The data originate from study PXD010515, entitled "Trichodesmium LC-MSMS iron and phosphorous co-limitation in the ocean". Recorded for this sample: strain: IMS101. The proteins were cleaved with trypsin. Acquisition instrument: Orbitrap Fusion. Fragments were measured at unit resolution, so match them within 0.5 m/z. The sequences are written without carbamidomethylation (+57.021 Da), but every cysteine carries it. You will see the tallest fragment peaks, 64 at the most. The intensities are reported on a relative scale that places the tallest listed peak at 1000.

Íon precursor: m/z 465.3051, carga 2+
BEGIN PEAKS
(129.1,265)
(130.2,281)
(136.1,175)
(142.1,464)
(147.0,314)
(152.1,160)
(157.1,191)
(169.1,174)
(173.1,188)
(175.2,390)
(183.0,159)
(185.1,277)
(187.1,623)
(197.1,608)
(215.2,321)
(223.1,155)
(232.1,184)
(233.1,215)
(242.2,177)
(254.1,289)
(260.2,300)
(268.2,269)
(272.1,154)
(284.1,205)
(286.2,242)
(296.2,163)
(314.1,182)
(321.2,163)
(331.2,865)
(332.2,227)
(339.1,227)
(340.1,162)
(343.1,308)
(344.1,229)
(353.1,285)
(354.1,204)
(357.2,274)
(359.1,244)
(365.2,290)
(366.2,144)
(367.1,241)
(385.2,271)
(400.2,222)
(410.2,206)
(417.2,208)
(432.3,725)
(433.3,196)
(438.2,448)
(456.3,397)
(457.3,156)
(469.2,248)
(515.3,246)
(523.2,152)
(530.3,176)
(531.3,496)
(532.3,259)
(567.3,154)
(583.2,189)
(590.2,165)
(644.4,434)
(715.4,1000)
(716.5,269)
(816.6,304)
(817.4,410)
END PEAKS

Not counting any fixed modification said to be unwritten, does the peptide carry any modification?
Modifications to report: none.

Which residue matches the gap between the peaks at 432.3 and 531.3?
The step is 99.0; valine (V) has residue mass 99.1 and matches it.

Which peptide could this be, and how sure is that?
1. LTAIVTALK (confidence 0.99)

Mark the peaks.
y1-H2O+ at 129.1; y1+ at 147.0; a2+ at 187.1; b2-H2O+ at 197.1; b2+ at 215.2; y2-H2O+ at 242.2; y2+ at 260.2; b3-H2O+ at 268.2; b3+ at 286.2; y3+ at 331.2; y4+ at 432.3; y4+ isotope at 433.3; prec-H2O++ at 456.3; y5+ at 531.3; y6+ at 644.4; y7+ at 715.4; y7+ isotope at 716.5; y8+ at 816.6

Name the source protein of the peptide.
Histone deacetylase superfamily (Tery_4185, Q10X35), residues 26 to 34.